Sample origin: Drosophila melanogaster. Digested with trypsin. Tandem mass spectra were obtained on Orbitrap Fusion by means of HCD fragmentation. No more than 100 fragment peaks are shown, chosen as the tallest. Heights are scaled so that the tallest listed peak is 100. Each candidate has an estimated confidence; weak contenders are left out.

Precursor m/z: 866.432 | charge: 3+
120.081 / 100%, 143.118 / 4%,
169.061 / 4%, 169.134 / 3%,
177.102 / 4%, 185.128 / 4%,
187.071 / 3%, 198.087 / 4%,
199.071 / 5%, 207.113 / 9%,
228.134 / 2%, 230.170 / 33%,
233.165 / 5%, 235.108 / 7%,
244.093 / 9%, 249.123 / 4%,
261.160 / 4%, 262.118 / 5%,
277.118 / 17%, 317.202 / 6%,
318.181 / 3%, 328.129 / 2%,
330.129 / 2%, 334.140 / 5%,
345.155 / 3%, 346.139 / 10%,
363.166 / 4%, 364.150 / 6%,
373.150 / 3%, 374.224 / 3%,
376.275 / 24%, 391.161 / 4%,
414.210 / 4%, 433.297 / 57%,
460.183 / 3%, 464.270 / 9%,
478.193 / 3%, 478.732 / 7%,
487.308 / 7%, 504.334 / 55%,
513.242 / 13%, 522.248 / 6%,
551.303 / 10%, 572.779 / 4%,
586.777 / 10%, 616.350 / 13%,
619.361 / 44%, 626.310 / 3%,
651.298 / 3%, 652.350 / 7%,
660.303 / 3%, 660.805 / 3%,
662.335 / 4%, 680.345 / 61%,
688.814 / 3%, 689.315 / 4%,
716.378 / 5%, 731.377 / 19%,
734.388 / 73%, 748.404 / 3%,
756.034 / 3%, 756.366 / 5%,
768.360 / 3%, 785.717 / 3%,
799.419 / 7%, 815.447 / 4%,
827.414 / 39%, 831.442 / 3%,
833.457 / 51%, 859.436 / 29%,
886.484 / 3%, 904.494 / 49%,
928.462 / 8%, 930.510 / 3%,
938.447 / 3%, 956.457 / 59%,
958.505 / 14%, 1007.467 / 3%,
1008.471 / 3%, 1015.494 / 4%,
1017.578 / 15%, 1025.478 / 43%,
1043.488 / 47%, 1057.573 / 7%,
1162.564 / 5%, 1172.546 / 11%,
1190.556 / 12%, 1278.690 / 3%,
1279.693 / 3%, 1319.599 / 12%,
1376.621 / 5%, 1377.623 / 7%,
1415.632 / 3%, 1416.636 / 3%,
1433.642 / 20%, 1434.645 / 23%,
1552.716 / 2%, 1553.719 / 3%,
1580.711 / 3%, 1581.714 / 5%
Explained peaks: [(120.081, "imm(F)"), (169.061, "int EG-H2O"), (185.128, "int LA"), (187.071, "int EG"), (207.113, "int FS-CO"), (230.170, "whole tag"), (233.165, "int FL-CO"), (235.108, "int FS"), (244.093, "int EGG"), (249.123, "int EF-CO"), (261.160, "int FL"), (262.118, "int GGF"), (277.118, "int EF"), (317.202, "b1"), (318.181, "int GFL"), (330.129, "int VDD"), (334.140, "int FEG"), (346.139, "int FSE-H2O"), (364.150, "int FSE"), (376.275, "y1"), (391.161, "int FEGG"), (433.297, "y2"), (464.270, "b2"), (487.308, "y3-NH3"), (504.334, "y3"), (551.303, "b3"), (619.361, "y4"), (652.350, "a4"), (662.335, "b4-H2O"), (680.345, "b4"), (716.378, "y5-H2O"), (734.388, "y5"), (799.419, "a5"), (815.447, "y6-H2O"), (827.414, "b5"), (833.457, "y6"), (886.484, "y7-H2O"), (904.494, "y7"), (928.462, "a6"), (938.447, "b6-H2O"), (956.457, "b6"), (1015.494, "a7"), (1017.578, "y8"), (1025.478, "b7-H2O"), (1043.488, "b7"), (1162.564, "a8"), (1172.546, "b8-H2O"), (1190.556, "b8"), (1278.690, "y11"), (1279.693, "y11 13C"), (1319.599, "b9"), (1376.621, "b10"), (1377.623, "b10 13C"), (1415.632, "b11-H2O"), (1416.636, "b11-H2O 13C"), (1433.642, "b11"), (1434.645, "b11 13C"), (1552.716, "a12"), (1553.719, "a12 13C"), (1580.711, "b12"), (1581.714, "b12 13C")]
Rank 1: (tmt)-SFSEFESFEGGFLAVDDAGK(tmt) (99%)
Molecular formula: C113[13C]8H175N23[15N]2O38
Intensity explained: 83%
Bond coverage: 19 of 19
Protein match: Guanine deaminase (DhpD, Q9VMY9)
Order not shown by the fragments: none